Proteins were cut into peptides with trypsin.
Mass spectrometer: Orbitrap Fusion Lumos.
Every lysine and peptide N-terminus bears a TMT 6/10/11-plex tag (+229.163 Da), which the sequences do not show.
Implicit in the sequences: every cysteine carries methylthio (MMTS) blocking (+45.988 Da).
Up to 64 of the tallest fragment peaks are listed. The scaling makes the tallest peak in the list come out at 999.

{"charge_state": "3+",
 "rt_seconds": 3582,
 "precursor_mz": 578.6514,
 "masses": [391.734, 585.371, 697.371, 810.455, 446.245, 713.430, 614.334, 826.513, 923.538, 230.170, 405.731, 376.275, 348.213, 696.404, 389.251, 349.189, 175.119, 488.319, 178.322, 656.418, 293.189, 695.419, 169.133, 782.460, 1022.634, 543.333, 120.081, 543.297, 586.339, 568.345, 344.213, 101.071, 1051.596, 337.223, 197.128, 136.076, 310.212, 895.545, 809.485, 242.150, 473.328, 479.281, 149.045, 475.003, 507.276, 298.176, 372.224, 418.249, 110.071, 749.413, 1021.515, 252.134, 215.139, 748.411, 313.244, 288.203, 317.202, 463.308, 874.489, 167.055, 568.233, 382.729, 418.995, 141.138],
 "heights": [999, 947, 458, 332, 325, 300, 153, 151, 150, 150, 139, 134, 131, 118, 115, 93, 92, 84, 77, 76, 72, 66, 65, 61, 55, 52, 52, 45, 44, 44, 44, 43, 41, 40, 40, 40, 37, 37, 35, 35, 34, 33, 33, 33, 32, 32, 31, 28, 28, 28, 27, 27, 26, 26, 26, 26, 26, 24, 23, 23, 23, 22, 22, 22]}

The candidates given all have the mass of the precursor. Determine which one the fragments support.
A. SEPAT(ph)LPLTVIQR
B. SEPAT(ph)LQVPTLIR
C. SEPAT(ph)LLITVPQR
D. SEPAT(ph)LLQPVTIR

Option D. Count of matched b and y ions: 6 for A, 7 for B, 8 for C and 13 for D.

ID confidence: 99%
Marked peaks: y1 at 175.12, y2 at 288.20, y3 at 389.25, y4 at 488.32, y5 at 585.37, y5++ at 293.19, y6 at 713.43, y7 at 826.51, b1 at 317.20, b2 at 446.25, b3 at 543.30, b4 at 614.33, b7 at 1021.52, y3-NH3 at 372.22, y5-NH3 at 568.35, y6-H2O at 695.42, y6-NH3 at 696.40, y6-H2O++ at 348.21, y7-NH3 at 809.49, y9-H3PO4 at 1022.63, b5-H3PO4 at 697.37, b6-H3PO4 at 810.46, b7-H3PO4 at 923.54, b8-H3PO4 at 1051.60, a2 at 418.25, a4 at 586.34, int PV-CO at 169.13, int PV at 197.13, int TI at 215.14, int LQ at 242.15, int PVT at 298.18, imm. Q at 101.07, intact tag at 230.17